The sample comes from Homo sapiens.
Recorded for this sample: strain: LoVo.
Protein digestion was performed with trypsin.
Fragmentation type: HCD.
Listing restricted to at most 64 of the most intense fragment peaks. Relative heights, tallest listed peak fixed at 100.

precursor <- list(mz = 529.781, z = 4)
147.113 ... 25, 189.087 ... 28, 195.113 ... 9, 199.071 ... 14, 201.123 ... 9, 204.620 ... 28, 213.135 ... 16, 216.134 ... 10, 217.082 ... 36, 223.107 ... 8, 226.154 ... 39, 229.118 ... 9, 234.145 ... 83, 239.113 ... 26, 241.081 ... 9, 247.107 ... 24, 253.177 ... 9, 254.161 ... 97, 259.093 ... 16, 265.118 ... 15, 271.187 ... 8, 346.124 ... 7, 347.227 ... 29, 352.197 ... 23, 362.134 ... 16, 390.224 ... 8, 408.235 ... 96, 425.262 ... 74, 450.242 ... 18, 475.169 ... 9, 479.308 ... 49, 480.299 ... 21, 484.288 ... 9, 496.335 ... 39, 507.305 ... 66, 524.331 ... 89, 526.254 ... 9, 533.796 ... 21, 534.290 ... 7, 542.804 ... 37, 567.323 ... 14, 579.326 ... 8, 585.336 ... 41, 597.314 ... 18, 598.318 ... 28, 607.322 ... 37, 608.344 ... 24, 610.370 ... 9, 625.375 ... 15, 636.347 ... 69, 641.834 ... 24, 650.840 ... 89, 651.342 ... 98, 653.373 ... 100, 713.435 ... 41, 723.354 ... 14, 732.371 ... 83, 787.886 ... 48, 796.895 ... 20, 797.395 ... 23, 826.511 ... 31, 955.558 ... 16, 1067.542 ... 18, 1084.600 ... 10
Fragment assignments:
147.113	y1
189.087	internal SE-CO
199.071	internal SE-H2O
201.123	internal IS
204.620	b3-NH3^2+
213.135	b3^2+
216.134	y2-H2O
217.082	internal SE
226.154	internal PK
229.118	internal VE
234.145	y2
239.113	internal TH
241.081	internal EE-H2O
259.093	internal EE
346.124	internal SEE
347.227	y3
352.197	internal THI
408.235	b3-NH3
425.262	b3
475.169	internal SEEE
484.288	y4
496.335	a4
507.305	b4-NH3
524.331	b4
533.796	y9-H2O^2+
534.290	y9-NH3^2+
542.804	y9^2+
567.323	y5-H2O
585.336	y5
598.318	y10-H2O^2+
607.322	y10^2+
625.375	a5
636.347	b5-NH3
641.834	y11-H2O^2+
650.840	y11^2+
651.342	y11^2+ isotope
653.373	b5
713.435	y6
732.371	y12^2+
787.886	y13-H2O^2+
796.895	y13^2+
797.395	y13^2+ isotope
826.511	y7
955.558	y8
1084.600	y9
Interpretation: [+43.0058]-RPKVEYSEEELKTHISK (99%)
Mods: carbamylation on the N-terminus | Formula: C92H150N26O31 | Calculated mass: 2115.0960 Da | Intensity explained: 81% | Bond coverage: 14 of 16 | Protein match: X-ray repair cross-complementing protein 6 (XRCC6, P12956) | Stretches of unproven order: R1-K3